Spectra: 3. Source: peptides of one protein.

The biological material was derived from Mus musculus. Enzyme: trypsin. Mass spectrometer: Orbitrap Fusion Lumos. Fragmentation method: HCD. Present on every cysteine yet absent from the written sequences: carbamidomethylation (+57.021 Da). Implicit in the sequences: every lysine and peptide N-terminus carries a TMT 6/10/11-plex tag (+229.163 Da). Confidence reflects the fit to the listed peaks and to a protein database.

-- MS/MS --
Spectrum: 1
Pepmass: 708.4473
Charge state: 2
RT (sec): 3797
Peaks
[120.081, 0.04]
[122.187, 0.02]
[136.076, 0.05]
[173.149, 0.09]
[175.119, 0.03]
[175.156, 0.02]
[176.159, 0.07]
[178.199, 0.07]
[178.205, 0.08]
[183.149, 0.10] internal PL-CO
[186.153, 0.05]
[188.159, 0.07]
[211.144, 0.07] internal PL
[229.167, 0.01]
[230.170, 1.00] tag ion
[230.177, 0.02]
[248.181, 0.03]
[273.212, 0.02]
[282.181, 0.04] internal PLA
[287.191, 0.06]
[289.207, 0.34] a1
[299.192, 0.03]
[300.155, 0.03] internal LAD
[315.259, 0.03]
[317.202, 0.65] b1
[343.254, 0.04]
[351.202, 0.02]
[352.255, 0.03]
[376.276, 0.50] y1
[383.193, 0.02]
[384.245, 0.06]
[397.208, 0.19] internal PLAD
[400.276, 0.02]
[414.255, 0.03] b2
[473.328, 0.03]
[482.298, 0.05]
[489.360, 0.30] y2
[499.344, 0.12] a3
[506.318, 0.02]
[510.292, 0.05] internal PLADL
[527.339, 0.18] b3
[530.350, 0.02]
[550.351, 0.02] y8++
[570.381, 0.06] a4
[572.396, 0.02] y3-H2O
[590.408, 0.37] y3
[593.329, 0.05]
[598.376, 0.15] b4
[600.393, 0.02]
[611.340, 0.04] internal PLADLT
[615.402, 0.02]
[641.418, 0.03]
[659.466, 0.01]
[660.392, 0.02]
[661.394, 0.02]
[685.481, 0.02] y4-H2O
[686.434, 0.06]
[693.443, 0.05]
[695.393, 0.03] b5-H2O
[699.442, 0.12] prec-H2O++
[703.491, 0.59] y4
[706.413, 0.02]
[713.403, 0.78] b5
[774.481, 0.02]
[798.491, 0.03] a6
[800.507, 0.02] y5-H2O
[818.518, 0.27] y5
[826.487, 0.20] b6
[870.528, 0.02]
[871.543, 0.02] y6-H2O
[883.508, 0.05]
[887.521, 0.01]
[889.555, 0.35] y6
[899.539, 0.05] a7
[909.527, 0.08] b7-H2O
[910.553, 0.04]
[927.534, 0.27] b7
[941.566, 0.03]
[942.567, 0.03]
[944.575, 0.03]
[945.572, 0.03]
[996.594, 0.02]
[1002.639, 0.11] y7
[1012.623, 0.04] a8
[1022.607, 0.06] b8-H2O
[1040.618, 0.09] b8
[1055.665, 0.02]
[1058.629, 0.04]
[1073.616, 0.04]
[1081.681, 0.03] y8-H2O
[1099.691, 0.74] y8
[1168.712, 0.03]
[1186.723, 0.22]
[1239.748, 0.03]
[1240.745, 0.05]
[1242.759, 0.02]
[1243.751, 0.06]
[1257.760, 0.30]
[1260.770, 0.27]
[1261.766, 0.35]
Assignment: SPLADLTLK
Certainty: 99%

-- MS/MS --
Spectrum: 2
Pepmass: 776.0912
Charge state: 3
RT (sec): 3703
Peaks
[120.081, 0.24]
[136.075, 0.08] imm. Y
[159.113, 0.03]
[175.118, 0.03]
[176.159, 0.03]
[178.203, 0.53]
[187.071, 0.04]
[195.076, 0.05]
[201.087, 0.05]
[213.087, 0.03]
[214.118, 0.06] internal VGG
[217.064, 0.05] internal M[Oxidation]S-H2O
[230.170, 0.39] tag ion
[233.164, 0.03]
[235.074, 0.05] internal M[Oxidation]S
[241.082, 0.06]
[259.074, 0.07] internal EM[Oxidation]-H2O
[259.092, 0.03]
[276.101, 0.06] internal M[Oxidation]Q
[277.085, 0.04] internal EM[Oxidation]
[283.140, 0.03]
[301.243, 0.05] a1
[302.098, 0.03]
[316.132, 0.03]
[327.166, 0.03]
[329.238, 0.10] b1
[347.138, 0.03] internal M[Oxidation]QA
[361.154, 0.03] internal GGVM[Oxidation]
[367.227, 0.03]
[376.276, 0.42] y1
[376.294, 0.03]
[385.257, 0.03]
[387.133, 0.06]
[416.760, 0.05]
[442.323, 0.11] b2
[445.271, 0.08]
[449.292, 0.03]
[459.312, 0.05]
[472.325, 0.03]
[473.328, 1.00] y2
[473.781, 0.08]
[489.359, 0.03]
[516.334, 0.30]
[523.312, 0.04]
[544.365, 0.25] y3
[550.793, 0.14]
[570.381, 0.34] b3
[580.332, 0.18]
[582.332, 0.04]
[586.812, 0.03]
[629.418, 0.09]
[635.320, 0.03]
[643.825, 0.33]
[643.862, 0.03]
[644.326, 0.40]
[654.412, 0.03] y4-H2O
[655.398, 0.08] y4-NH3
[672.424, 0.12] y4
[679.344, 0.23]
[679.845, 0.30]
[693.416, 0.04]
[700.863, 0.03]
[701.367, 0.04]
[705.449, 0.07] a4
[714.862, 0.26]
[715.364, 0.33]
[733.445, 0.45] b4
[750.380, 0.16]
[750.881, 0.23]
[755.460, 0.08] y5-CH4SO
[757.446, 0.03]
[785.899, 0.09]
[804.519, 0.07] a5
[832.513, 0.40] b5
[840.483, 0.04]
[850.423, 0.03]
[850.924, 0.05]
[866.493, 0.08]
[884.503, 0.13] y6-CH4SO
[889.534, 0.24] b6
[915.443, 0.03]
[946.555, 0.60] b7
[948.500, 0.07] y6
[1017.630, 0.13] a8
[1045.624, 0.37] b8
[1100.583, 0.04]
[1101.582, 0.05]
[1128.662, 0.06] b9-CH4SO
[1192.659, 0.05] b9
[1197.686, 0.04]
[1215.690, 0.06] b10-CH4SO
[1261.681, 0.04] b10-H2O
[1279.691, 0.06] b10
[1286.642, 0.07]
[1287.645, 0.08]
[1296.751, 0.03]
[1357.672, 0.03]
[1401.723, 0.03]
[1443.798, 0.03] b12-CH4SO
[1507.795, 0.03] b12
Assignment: VLQYVGGVM[Oxidation]SVEM[Oxidation]QAPK
Certainty: 99%

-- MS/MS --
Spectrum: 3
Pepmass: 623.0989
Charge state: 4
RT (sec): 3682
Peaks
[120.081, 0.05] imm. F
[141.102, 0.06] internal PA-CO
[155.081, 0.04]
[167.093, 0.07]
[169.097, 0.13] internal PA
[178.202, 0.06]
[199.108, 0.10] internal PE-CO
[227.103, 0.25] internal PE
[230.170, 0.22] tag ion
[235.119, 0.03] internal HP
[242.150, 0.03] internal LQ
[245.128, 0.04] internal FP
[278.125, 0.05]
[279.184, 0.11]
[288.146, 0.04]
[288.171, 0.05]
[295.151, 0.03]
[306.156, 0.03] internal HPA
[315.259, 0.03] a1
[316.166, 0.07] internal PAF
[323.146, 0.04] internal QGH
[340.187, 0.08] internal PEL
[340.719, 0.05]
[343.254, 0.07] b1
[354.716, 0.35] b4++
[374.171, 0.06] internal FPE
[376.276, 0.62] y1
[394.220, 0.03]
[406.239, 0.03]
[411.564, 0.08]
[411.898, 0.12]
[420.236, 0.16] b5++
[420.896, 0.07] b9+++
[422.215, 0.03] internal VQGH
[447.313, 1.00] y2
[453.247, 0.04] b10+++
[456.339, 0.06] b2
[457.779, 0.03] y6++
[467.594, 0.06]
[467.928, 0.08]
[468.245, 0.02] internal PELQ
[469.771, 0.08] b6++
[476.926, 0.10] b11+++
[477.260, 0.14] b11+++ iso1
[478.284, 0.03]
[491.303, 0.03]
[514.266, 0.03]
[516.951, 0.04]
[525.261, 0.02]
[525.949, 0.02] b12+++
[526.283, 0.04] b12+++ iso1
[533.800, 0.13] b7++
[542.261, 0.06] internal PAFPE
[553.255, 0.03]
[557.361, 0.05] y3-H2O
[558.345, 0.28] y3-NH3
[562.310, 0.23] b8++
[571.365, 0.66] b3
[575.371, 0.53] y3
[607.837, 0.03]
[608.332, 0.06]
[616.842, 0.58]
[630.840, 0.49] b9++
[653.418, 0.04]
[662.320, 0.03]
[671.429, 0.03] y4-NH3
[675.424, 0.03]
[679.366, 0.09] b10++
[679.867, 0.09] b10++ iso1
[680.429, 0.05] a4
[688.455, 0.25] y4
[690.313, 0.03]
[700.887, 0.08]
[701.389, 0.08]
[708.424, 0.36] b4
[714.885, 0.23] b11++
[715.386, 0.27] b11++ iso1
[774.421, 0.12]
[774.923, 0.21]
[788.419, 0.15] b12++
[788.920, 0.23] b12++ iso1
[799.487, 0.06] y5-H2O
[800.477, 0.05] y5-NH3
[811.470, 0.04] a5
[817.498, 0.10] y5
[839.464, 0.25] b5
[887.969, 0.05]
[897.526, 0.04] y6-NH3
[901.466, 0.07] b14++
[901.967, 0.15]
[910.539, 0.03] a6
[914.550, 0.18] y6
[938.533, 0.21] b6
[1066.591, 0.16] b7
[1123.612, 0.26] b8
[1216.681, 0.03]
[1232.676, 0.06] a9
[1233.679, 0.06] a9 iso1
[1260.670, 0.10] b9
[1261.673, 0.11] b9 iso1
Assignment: LIDHMVQGHPAFPELQAK
Certainty: 99%

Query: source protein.
FGGY carbohydrate kinase domain-containing protein (Fggy, A2AJL3).

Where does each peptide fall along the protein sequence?
VLQYVGGVMSVEMQAPK (134-150), LIDHMVQGHPAFPELQAK (338-355), SPLADLTLK (398-406).

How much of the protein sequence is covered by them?
44 of 552 residues (8%).